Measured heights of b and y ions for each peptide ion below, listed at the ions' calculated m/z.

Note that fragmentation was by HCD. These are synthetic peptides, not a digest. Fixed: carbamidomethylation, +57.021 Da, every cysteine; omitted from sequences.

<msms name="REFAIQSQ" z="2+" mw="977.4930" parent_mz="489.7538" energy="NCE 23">
<mzs>832.431 745.399 617.341 504.257 416.719 373.203 362.167 234.108 147.076</mzs>
<intensities>490 1000 620 170 120 140 140 800 370</intensities>
<ann>"b7" "b6" "b5" "b4" "b7(2+)" "b6(2+)" "y3" "y2" "y1"</ann>
</msms>

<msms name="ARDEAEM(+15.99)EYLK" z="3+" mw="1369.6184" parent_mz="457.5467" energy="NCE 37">
<mzs>948.373 828.381 819.330 699.338 672.295 556.222 552.303 543.252 472.215 423.260 410.169 343.172 272.130 260.197 236.611 228.146 147.113</mzs>
<intensities>30 20 20 100 360 10 160 590 1000 180 10 360 30 270 30 90 360</intensities>
<ann>"b8" "y6" "b7" "y5" "b6" "b9(2+)" "y4" "b5" "b4" "y3" "b7(2+)" "b3" "b5(2+)" "y2" "b4(2+)" "b2" "y1"</ann>
</msms>

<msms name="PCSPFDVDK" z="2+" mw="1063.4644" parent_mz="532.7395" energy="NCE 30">
<mzs>967.419 918.366 807.388 803.339 720.356 704.271 623.304 589.244 484.213 476.235 361.208 360.682 345.123 262.140 258.091 147.113</mzs>
<intensities>630 70 1000 20 620 250 60 60 30 120 240 30 280 260 660 230</intensities>
<ann>"y8" "b8" "y7" "b7" "y6" "b6" "y5" "b5" "y8(2+)" "y4" "y3" "y6(2+)" "b3" "y2" "b2" "y1"</ann>
</msms>